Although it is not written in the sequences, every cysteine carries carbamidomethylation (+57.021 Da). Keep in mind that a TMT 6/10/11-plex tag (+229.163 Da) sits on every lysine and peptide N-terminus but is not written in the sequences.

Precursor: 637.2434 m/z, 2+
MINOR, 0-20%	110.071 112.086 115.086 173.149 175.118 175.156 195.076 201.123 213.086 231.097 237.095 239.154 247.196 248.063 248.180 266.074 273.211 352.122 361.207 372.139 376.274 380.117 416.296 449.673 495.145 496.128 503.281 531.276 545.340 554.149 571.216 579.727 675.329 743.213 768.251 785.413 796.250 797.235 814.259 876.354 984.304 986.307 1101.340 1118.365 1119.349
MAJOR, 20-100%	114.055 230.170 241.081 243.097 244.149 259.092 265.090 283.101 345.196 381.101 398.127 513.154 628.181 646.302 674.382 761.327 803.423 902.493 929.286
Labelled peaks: y3 at 398.127; y4 at 513.154; b1 at 345.196; cleaved tag at 230.170; y5 at 628.181; y7 at 929.286; b3 at 646.302; b4 at 761.327; y3-NH3 at 381.101; b5 at 876.354; y3-H2O at 380.117; y4-NH3 at 496.128; y6 at 743.213; b2 at 531.276; a2 at 503.281; y4-H2O at 495.145
Peptide candidates:
1. DWDDDQND with a sodium ion in place of a proton (+21.982 Da); the site is not settled (0.90)
Source protein: T-complex protein 1 subunit theta (CCT8, P50990); Residues: 541-548; Taxon: Homo sapiens; Neutral mass: 1272.472 Da

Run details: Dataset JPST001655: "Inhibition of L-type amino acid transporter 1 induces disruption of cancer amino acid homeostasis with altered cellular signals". Sampled organism(s): Homo sapiens. Phosphoproteomics of three human biliary tract cancer cell lines treated briefly with the LAT1 inhibitor JPH203 versus untreated controls. Cells were treated for 15 or 30 minutes to find immediate phosphorylation signaling changes. Sample details: material: biliary tract cancer cells; strain: KKU-100; time: 15 min; extract: Fe(III)-IMAC phosphopeptide enrichment. The peptides come from proteins digested with trypsin. Tandem mass spectra were obtained on Q Exactive.